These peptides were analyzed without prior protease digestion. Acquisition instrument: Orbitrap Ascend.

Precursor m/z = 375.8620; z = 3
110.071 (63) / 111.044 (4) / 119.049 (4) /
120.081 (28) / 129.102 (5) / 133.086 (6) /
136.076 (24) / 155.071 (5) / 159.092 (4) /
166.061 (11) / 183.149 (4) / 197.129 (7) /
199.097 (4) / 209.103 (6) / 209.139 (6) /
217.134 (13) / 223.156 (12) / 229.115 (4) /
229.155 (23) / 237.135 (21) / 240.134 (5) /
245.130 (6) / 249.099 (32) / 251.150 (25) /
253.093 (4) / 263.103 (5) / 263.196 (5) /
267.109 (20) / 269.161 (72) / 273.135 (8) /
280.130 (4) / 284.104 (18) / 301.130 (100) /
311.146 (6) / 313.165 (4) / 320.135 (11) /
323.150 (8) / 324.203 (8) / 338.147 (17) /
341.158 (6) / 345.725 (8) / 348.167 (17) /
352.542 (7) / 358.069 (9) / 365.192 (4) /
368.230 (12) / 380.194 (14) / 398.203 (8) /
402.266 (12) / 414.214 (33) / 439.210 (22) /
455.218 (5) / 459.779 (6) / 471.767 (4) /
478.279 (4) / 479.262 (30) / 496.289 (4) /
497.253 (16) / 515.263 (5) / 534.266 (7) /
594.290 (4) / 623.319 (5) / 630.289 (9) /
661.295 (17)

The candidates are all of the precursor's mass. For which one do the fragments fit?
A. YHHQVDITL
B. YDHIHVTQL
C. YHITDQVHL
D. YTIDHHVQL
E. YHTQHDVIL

YHITDQVHL, option C.

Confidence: very strong, 99%
Annotation: 110.071 = imm. H; 136.076 = imm. Y; 209.139 = internal-VH-CO; 237.135 = internal-VH; 240.134 = y(4)-NH3++; 251.150 = y(2)-H2O+; 269.161 = y(2)+; 273.135 = a(2)+; 301.130 = b(2)+; 365.192 = internal-QVH; 368.230 = y(3)+; 414.214 = b(3)+; 478.279 = y(4)-H2O+; 479.262 = y(4)-NH3+; 496.289 = y(4)+; 497.253 = b(4)-H2O+; 515.263 = b(4)+; 594.290 = y(5)-NH3+; 630.289 = b(5)+